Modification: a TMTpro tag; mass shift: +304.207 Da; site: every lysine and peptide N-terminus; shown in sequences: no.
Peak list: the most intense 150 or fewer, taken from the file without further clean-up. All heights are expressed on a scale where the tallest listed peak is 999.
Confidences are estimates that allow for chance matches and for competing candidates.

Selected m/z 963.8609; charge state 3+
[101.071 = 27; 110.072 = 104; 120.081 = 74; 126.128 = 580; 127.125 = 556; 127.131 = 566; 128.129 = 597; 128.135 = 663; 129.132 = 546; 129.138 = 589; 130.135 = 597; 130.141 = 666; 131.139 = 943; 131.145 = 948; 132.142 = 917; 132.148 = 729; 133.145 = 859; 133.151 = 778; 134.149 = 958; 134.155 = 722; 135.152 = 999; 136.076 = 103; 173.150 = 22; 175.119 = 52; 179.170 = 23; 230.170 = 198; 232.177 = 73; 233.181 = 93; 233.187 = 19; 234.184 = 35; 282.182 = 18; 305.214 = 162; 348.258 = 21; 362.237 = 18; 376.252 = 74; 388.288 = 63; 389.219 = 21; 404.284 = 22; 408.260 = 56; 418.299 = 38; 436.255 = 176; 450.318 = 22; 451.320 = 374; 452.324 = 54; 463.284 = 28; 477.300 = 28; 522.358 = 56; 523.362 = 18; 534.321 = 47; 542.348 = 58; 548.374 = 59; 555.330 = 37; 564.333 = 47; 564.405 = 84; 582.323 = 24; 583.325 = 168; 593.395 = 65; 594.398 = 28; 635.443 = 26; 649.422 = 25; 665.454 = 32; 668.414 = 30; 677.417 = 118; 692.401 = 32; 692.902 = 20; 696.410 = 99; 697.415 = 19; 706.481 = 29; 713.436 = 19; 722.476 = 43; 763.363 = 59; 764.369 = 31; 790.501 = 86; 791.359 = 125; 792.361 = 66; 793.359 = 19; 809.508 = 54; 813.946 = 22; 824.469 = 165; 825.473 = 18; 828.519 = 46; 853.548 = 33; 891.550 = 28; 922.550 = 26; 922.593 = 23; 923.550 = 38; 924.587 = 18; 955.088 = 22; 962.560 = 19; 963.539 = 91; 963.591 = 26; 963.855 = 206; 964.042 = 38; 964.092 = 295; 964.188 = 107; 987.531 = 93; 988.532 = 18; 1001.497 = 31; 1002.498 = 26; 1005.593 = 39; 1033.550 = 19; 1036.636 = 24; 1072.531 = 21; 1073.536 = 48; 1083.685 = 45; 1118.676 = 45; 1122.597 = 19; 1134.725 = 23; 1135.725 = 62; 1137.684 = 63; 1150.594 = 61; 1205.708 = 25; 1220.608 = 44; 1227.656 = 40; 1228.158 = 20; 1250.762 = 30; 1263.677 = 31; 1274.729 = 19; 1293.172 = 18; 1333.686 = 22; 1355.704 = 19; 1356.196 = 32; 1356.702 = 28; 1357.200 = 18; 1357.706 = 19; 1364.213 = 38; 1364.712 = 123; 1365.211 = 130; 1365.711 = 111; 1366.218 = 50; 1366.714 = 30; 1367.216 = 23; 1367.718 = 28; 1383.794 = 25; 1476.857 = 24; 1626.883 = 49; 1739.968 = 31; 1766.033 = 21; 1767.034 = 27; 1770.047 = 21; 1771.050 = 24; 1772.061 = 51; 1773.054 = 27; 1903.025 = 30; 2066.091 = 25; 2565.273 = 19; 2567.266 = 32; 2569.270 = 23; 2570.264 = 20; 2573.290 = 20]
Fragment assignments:
Imm-Q: 101.07
Imm-F: 120.08
reporter: 126.13
reporter: 127.13
reporter: 127.13
reporter: 128.13
reporter: 128.14
reporter: 129.13
reporter: 129.14
reporter: 130.14
reporter: 130.14
reporter: 131.14
reporter: 131.15
reporter: 132.14
reporter: 132.15
reporter: 133.15
reporter: 133.15
reporter: 134.15
reporter: 134.16
reporter: 135.15
Imm-Y: 136.08
whole tag: 305.21
internal-FLQ: 389.22
a1: 408.26
b1: 436.26
y1: 451.32
y1 13C: 452.32
y6++: 542.35
a2: 555.33
y2: 564.41
b2: 583.33
y3: 665.45
a3: 668.41
y9++: 692.40
y9++ 13C: 692.90
b3: 696.41
b3 13C: 697.42
y11++: 813.95
b4: 824.47
b4 13C: 825.47
y4: 828.52
precursor+++: 963.86
precursor+++ 13C: 964.19
b5: 987.53
b5 13C: 988.53
y14++: 1033.55
y6: 1083.69
a6: 1122.60
b6: 1150.59
y17++: 1227.66
y17++ 13C: 1228.16
b7: 1263.68
y9: 1383.79
y11: 1626.88
y12: 1739.97
y13: 1903.03
y14: 2066.09
Call: MFLQYYLNEQGDRVYTLK
Certainty: 99%
Formula: C121[13C]14H207N27[15N]4O36S; Monoisotopic mass: 2888.5392 Da; Precursor mass error: +7.5 ppm; From protein: H/ACA ribonucleoprotein complex subunit 3 (Nop10, Q9CQS2); Precursor neutral mass: 2888.561 Da; Residues whose order the peaks leave open: N8-E9, Q10-D12, R13-V14

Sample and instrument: The sample material stems from Mus musculus. The sample: run type: fraction series; material: liver; fraction: 15. Proteins were proteolysed with trypsin. The instrument was Orbitrap Exploris 480, and the fragmentation method was HCD.